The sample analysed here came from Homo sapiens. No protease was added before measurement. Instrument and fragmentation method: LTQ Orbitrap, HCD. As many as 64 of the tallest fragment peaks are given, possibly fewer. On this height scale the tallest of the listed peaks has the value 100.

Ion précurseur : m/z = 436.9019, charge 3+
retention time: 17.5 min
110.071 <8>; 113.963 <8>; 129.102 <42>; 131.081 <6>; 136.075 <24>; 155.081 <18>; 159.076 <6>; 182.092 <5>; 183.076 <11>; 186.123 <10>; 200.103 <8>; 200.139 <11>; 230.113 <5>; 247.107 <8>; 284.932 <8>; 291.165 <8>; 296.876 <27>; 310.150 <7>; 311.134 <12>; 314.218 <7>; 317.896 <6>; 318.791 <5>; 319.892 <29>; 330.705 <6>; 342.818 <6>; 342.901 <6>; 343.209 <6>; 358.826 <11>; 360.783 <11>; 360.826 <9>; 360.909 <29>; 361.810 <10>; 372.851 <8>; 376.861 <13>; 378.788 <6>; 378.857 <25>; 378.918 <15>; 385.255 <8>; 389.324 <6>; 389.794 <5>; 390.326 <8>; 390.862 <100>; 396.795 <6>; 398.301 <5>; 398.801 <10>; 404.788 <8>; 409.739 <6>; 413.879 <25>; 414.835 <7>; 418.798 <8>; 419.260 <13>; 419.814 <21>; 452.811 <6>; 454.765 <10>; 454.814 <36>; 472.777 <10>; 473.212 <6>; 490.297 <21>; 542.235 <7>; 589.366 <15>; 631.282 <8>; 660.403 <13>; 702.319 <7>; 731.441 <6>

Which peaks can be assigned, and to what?
| m/z | ion |
|---|---|
| 136.075 | imm Y |
| 490.297 | y5 |
| 589.366 | y6 |
| 660.403 | y7 |
| 419.260 | y4 |
| 311.134 | b3-NH3 |
| 183.076 | b2-NH3 |
| 200.103 | b2 |
| 291.165 | y3 |
| 631.282 | b6-H2O |
| 385.255 | int AKGK |
| 702.319 | b7-H2O |
| 310.150 | b3-H2O |
| 314.218 | int KGK |
| 731.441 | y8 |
| 409.739 | y9²⁺ |
| 330.705 | y7²⁺ |
| 473.212 | b4-H2O |
| 182.092 | b2-H2O |
| 230.113 | int SAA |

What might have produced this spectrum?
QAQYSAAVAKGKS
Estimated probability: 99%
Next best: n/a

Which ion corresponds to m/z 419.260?
Identity of m/z 419.260: y4 - the last 4 residues (KGKS), charge 1+.